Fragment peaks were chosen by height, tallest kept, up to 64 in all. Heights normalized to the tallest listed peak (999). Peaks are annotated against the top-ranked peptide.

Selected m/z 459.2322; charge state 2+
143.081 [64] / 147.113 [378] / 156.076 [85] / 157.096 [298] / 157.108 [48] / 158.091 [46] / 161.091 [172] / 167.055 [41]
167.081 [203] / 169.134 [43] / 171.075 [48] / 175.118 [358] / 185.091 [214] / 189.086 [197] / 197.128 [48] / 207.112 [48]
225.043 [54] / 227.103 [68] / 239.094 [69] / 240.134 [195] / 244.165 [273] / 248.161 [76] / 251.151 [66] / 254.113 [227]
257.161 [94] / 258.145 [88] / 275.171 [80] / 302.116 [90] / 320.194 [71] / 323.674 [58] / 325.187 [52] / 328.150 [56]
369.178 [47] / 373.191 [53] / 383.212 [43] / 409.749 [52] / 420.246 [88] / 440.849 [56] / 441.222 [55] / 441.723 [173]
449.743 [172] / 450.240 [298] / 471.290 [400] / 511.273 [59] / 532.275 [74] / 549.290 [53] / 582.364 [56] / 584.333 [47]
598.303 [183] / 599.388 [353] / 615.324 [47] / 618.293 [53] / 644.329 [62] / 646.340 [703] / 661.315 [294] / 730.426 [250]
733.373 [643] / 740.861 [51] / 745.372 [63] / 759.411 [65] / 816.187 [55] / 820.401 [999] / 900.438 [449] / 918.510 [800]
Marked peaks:
147.113 → y(1)+
157.096 → a(2)+
167.081 → b(2)-H2O+
185.091 → b(2)+
248.161 → y(2)+
254.113 → b(3)-H2O+
323.674 → y(6)++
328.150 → internal PET
369.178 → b(4)+
420.246 → y(4)+
549.290 → y(5)+
646.340 → y(6)+
733.373 → y(7)+
820.401 → y(8)+
Peptide matches: {"PSSPETATK": "99%"}
Modifications: none; Elemental formula: C38H64N10O16; Theoretical neutral mass: 916.4502 Da; Mass error: -0.4 ppm; Matched intensity: 38%; Backbone bonds with an ion: 7 of 8; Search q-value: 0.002; Measured neutral mass: 916.450 Da; Stretches of unproven order: T6-A7

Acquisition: Biological source: Homo sapiens. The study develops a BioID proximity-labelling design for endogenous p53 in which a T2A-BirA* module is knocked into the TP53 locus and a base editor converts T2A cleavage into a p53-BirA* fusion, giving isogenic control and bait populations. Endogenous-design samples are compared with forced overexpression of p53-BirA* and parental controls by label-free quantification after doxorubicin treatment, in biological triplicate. Recorded for this sample: strain: HCT116; material: cells; treatment: doxorubicin and biotin; dose: doxorubicin 1 µM; biotin 50 µM; time: 24 h; medium: McCoy's 5A with dialyzed FBS; extract: streptavidin enrichment of biotinylated proteins. Digestion of the proteins employed trypsin. For these measurements the instrument was Q Exactive. Fragment m/z values are singly charged equivalents where a charge could be assigned, and as recorded otherwise.